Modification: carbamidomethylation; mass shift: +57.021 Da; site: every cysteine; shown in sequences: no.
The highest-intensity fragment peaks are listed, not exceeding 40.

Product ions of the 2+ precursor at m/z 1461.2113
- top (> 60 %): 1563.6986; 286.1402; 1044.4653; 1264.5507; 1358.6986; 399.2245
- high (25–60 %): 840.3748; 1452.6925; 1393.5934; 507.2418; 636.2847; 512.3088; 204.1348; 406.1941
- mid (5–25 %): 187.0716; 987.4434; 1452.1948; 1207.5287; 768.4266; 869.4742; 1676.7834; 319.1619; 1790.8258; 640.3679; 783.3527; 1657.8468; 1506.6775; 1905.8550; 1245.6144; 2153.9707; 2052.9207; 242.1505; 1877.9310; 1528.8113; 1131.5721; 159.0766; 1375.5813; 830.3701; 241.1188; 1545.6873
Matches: unidentified

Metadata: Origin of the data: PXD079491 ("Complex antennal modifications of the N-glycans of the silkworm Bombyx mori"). Taxonomy: Bombyx mori. The study characterises the N-glycome and N-glycoproteome of the silkworm Bombyx mori larvae and pupae, including virus-susceptible and virus-resistant strains, and finds glucuronylated and phosphorylcholine-modified glycans. The deposited run is a HILIC-enriched tryptic glycopeptide sample used to identify which proteins carry these glycans. Conditions of this sample: extract: HILIC glycopeptide enrichment, trypsin in-solution digest. The sample was digested using trypsin. The measurements used Q Exactive HF as the mass spectrometer and HCD for fragmentation.